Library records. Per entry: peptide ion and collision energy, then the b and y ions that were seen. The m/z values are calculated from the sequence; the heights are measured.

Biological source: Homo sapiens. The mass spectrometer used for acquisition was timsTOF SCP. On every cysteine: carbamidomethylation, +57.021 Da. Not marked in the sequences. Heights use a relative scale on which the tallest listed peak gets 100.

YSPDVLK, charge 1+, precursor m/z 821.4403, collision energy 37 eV
251.103   26 [b2] | 260.197   17 [y2] | 348.155   11 [b3] | 359.265   13 [y3] | 463.182   26 [b4] |
474.292   24 [y4] | 562.251   21 [b5] | 571.345   100 [y5] | 675.335   40 [b6]

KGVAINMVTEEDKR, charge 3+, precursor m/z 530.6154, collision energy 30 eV
285.192   11 [b3] | 292.182   11 [b6++] | 303.214   15 [y2] | 338.667   16 [y5++] | 356.229   7 [b4] |
357.702   16 [b7++] | 389.190   14 [y6++] | 407.236   15 [b8++] | 418.241   12 [y3] | 438.725   9 [y7++] |
457.760   12 [b9++] | 469.313   31 [b5] | 504.245   13 [y8++] | 547.283   13 [y4] | 561.266   14 [y9++] |
583.356   66 [b6] | 617.808   16 [y10++] | 644.316   9 [b12++] | 653.327   8 [y11++] | 676.326   47 [y5] |
702.861   10 [y12++] | 714.397   40 [b7] | 731.372   9 [y13++] | 777.374   100 [y6] | 813.465   6 [b8] |
876.442   20 [y7] | 914.513   7 [b9] | 1007.483   5 [y8] | 1043.555   8 [b10] | 1121.526   5 [y9]

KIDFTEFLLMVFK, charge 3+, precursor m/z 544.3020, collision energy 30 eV
294.181   72 [y2] | 393.250   100 [y3] | 449.267   40 [y7++] | 504.282   45 [b4] | 524.290   97 [y4] |
605.329   44 [b5] | 637.374   61 [y5] | 734.372   83 [b6] | 750.458   54 [y6] | 881.440   78 [b7] |
897.527   47 [y7] | 994.524   51 [b8] | 1274.685   6 [y10] | 1389.712   28 [y11]

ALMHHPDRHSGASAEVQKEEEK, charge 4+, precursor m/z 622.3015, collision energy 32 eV
276.155   100 [y2] | 395.701   90 [y6++] | 405.198   29 [y3] | 445.235   83 [y7++] | 453.228   83 [b4] |
534.241   92 [y4] | 590.287   40 [b5] | 591.783   98 [b10++] | 655.812   22 [b12++] | 662.336   58 [y5] |
696.336   6 [y13++] | 734.847   62 [b14++] | 790.394   6 [y6] | 799.368   85 [b15++] | 802.366   55 [b7] |
848.902   58 [b16++] | 889.463   53 [y7] | 948.956   62 [y17++] | 1095.526   46 [b9]

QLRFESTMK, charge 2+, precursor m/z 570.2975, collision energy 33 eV
278.153   42 [y2] | 379.201   28 [y3] | 398.251   14 [b3] | 466.233   32 [y4] | 595.276   16 [y5] |
674.362   47 [b5] | 742.344   25 [y6] | 761.394   57 [b6] | 862.442   100 [b7] | 898.445   26 [y7] |
993.482   39 [b8] | 1011.529   18 [y8]

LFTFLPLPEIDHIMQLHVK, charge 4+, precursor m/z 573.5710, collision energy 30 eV
261.160   34 [b2] | 383.240   100 [y3] | 509.276   67 [b4] | 617.342   87 [y10++] | 622.360   40 [b5] |
681.864   58 [y11++] | 719.413   61 [b6] | 730.390   93 [y12++] | 755.423   14 [y6] | 868.507   58 [y7] |
1120.593   34 [y9]

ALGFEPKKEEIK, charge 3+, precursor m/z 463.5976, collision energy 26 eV
260.197   30 [y2] | 387.740   36 [y6++] | 389.239   24 [y3] | 436.255   48 [b8++] | 436.266   64 [y7++] |
500.787   25 [y8++] | 518.282   17 [y4] | 565.298   42 [b10++] | 574.322   28 [y9++] | 602.832   100 [y10++] |
621.840   30 [b11++] | 646.377   25 [y5] | 659.374   34 [y11++] | 774.472   23 [y6] | 871.504   18 [b8] |
871.525   76 [y7] | 1000.546   15 [b9] | 1000.567   17 [y8]

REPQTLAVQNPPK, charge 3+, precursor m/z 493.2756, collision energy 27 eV
341.218   57 [y3] | 455.261   59 [y4] | 511.262   68 [b4] | 583.320   100 [y5] | 612.310   70 [b5] |
682.388   44 [y6] | 753.425   77 [y7] | 796.431   48 [b7]

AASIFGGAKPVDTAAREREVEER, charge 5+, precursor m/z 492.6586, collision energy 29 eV
304.162   13 [y2] | 587.302   12 [y9++] | 622.821   40 [y10++] | 661.315   18 [y5] | 673.345   42 [y11++] |
675.346   32 [b8] | 679.359   8 [b15++] | 730.858   42 [y12++] | 757.410   33 [b16++] | 817.416   40 [y6] |
828.919   100 [y14++] | 892.966   19 [y15++]

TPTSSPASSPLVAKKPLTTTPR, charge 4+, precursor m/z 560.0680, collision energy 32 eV
300.155   41 [b3] | 387.187   32 [b4] | 457.277   42 [y8++] | 474.219   86 [b5] | 474.267   71 [y4] |
521.324   80 [y9++] | 556.843   55 [y10++] | 575.315   41 [y5] | 606.377   100 [y11++] | 642.309   19 [b7] |
662.919   22 [y12++] | 688.399   27 [y6] | 711.446   65 [y13++] | 729.341   51 [b8] | 785.452   73 [y7] |
798.478   55 [y15++] | 816.373   19 [b9] | 882.523   48 [y17++] | 913.547   33 [y8] | 1112.679   36 [y10]

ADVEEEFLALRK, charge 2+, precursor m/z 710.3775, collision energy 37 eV
286.140   57 [b3] | 303.214   58 [y2] | 415.182   59 [b4] | 416.298   55 [y3] | 487.335   100 [y4] |
544.225   74 [b5] | 600.419   78 [y5] | 673.268   62 [b6] | 747.488   65 [y6] | 820.336   42 [b7] |
876.530   37 [y7] | 933.420   23 [b8] | 1004.457   25 [b9] | 1005.573   48 [y8] | 1134.615   22 [y9]